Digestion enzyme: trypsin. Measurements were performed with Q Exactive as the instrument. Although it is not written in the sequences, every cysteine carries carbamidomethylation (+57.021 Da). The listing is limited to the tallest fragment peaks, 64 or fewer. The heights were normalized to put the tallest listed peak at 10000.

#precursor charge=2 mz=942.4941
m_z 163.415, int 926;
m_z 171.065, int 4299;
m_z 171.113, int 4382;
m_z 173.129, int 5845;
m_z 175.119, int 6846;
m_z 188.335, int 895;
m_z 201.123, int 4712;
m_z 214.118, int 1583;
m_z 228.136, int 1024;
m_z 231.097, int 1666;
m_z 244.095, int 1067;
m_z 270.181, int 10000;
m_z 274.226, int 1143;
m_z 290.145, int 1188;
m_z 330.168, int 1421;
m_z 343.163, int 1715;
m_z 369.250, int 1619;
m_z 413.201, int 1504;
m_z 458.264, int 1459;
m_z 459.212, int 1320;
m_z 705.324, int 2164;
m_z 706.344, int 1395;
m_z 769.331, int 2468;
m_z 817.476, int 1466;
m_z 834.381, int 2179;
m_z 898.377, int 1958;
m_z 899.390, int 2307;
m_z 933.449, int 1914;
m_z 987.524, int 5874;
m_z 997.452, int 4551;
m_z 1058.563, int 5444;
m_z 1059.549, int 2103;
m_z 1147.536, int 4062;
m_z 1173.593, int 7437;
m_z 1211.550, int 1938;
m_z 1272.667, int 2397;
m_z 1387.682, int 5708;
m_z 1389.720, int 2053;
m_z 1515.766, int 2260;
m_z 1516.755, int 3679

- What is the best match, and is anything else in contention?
  GLVVQDVDAPTSIVWER (99%)

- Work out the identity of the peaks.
  b2 (171.113); int(SI-CO) (173.129); y1 (175.119); int(SI) (201.123); int(VQ) (228.136); int(QD) (244.095); b3 (270.181); int(VQD) (343.163); b4 (369.250); y8 (987.524); y9 (1058.563); y10 (1173.593); y11 (1272.667); y12 (1387.682)

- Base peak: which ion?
  m/z 270.181, ion b3, the first 3 residues (GLV), charge 1+.

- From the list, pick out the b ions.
  b2, b3 and b4.